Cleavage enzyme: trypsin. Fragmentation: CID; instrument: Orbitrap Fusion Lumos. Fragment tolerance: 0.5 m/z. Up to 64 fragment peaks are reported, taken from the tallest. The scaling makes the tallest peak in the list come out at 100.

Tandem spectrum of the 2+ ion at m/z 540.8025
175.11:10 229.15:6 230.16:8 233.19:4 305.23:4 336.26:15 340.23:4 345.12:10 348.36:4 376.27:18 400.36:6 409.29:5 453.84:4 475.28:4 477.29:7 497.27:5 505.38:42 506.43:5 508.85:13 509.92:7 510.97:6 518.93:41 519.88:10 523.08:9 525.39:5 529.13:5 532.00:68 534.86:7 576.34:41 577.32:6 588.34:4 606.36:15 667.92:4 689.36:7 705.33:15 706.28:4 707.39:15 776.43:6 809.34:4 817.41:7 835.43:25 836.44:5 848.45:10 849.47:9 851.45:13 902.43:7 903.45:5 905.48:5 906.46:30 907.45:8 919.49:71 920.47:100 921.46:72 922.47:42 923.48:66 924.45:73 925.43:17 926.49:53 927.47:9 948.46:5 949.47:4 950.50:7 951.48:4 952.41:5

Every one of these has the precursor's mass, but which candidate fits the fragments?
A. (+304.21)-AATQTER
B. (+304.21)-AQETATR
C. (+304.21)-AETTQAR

Choose C, (+304.21)-AETTQAR. The number of matched b and y ions is 4 for A, 5 for B and 10 for C.

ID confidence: firm
Annotation: 175.11 (y1), 348.36 (a1), 376.27 (b1), 475.28 (y4), 477.29 (a2), 505.38 (b2), 506.43 (b2 13C), 532.00 (p-H2O(2+)), 576.34 (y5), 577.32 (y5 13C), 588.34 (b3-H2O), 606.36 (b3), 689.36 (b4-H2O), 705.33 (y6), 706.28 (y6 13C), 707.39 (b4), 817.41 (b5-H2O), 835.43 (b5), 836.44 (b5 13C), 906.46 (b6), 907.45 (b6 13C)